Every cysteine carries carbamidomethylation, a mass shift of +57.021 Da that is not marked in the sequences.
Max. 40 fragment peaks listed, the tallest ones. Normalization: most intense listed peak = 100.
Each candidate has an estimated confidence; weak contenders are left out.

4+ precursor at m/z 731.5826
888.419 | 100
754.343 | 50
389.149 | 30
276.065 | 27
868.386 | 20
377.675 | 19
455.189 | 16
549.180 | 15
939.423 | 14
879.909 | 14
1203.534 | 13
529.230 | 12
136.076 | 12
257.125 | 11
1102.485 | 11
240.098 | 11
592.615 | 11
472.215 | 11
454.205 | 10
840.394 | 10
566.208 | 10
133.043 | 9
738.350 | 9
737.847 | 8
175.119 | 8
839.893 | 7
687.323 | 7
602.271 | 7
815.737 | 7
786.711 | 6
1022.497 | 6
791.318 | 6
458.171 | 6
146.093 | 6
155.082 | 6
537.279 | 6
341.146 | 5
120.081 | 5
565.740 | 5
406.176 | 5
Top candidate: Q(+0.98)GERCDLCKPGFTGLTYANPQGCHR (confidence 90%); QGERCDLCKPGFTGLTYANPQGCHR at M+1 (confidence 5%)
Elemental formula: C121H187N39O40S3
Backbone bonds with an ion: 12 of 24
Source protein: Laminin subunit beta-3 (LAMB3, Q13751)
Taxon: Homo sapiens
Measured neutral mass: 2922.301 Da
Matched peaks (top candidate): 888.42 (y16++), 754.34 (y6), 389.15 (internal CDL), 276.07 (internal CD), 868.39 (y7), 377.68 (y6++), 455.19 (b4-NH3), 549.18 (internal CDLC), 939.42 (y8), 879.91 (y16-NH3++), 1203.53 (y10), 529.23 (y4), 136.08 (immonium Y), 1102.49 (y9), 592.62 (y16+++), 472.22 (b4), 454.21 (b4-H2O), 840.39 (y15++ isotope), 133.04 (immonium C(cam)), 738.35 (y13++ isotope), 737.85 (y13++), 175.12 (y1), 839.89 (y15++), 687.32 (y12++), 602.27 (y10++), 155.08 (internal PG), 120.08 (immonium F), 565.74 (b9-H2O++)

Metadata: The biological material was derived from Homo sapiens. Sample details: strain: U2OS; material: cells; method: Q Exactive HF; fraction: F5. Fragmentation used: HCD.